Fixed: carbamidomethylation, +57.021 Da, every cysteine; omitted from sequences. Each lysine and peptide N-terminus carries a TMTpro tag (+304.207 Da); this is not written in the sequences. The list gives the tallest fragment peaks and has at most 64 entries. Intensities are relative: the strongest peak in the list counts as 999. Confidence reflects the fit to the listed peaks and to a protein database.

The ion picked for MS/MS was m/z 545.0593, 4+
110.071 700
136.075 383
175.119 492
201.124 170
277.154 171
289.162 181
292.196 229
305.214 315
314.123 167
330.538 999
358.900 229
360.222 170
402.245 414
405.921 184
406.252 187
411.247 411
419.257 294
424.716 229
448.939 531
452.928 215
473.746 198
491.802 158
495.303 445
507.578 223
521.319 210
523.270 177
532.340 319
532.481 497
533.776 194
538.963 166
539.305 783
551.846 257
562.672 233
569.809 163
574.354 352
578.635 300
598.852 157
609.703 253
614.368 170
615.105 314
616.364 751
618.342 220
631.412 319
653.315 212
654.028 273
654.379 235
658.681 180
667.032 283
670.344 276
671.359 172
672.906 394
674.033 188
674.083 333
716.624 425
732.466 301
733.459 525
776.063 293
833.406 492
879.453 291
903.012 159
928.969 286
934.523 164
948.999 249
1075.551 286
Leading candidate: KHDIELYMHLNR
ID confidence: very strong, 99%
Mods: only the fixed ones
Error: +0.4 ppm
Intensity explained: 44%
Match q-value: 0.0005
From protein: TBC1 domain family member 5 (TBC1D5, Q92609)
Position in protein: 311-322
Peak identities: immonium H = 110.071, immonium Y = 136.075, y1 = 175.119, int. LY = 277.154, y2 = 289.162, b2³⁺ = 292.196, whole tag = 305.214, b3³⁺ = 330.538, y3 = 402.245, b5³⁺ = 411.247, b6³⁺ = 448.939, y7²⁺ = 473.746, b3²⁺ = 495.303, y4 = 539.305, b4²⁺ = 551.846, b5²⁺ = 616.364, y5-NH3 = 653.315, y5 = 670.344, b6²⁺ = 672.906, y6 = 833.406

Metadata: organism=Homo sapiens. The sample: run type: fraction series; material: spinal cord tissue; extract: high-pH reversed-phase peptide fraction; fraction: 06. The digest was prepared with trypsin. Mass spectrometer Orbitrap Astral, fragmentation HCD.